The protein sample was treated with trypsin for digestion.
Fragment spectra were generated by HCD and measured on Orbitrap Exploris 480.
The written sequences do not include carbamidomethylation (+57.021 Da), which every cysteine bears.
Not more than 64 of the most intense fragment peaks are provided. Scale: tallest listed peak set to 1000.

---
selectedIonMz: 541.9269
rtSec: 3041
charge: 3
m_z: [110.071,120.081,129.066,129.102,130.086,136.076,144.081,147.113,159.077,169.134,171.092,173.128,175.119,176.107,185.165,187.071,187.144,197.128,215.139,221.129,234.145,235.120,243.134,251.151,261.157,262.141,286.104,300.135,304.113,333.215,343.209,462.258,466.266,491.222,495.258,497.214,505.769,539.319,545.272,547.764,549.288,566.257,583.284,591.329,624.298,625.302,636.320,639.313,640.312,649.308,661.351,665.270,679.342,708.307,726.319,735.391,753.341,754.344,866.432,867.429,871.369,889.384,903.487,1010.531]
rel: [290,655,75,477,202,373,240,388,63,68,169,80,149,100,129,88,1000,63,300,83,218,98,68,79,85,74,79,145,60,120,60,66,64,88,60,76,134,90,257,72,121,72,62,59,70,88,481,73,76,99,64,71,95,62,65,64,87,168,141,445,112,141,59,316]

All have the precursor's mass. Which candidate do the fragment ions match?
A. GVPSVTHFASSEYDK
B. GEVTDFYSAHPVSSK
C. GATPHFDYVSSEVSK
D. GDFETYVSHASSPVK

C, peptide GATPHFDYVSSEVSK. Matched b and y ions stand at 2 for A, 3 for B, 11 for C and 1 for D.

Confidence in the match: 99%
Fragment annotation:
mz,ion
110.071,Imm-H
120.081,Imm-F
129.066,b2
129.102,y1-18
130.086,y1-17
136.076,Imm-Y
147.113,y1
234.145,y2
286.104,SSE-18 internal
304.113,SSE internal
333.215,y3
462.258,y4
497.214,PHFD internal
549.288,y5
636.320,y6
649.308,y11^2
708.307,b7-18
726.319,b7
735.391,y7
871.369,b8-18
889.384,b8